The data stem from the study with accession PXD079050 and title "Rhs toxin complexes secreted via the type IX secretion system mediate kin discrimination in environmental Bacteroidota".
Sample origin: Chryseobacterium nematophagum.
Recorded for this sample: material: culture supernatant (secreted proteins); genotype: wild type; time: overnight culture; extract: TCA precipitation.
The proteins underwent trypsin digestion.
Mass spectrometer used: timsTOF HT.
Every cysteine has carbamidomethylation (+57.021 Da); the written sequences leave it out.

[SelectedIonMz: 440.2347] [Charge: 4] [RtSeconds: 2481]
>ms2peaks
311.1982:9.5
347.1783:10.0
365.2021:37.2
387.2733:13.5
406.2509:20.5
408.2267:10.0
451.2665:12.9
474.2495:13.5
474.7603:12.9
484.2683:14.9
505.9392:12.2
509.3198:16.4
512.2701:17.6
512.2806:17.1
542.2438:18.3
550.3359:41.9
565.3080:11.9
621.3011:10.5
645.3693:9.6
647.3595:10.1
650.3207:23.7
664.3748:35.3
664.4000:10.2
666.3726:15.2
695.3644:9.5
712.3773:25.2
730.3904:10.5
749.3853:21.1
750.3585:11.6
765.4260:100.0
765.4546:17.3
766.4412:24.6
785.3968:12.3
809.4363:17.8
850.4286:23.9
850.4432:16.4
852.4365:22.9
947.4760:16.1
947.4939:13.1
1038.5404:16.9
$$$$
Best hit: VTVNIHFPTVEDMKK, 90%
Monoisotopic mass: 1756.9182 Da
Backbone bonds with an ion: 6 of 14
Protein: SRPBCC domain-containing protein (D1632_03070, A0A3M7LDZ8)
Observed mass: 1756.910 Da
Stretches of unproven order: V1-H6, E11-D12, M13-K15
Interpreted peaks: 406.2509 = y3, 474.2495 = y8++, 647.3595 = b6-NH3, 650.3207 = y5, 664.3748 = b6, 749.3853 = y6, 850.4286 = y7, 947.4939 = y8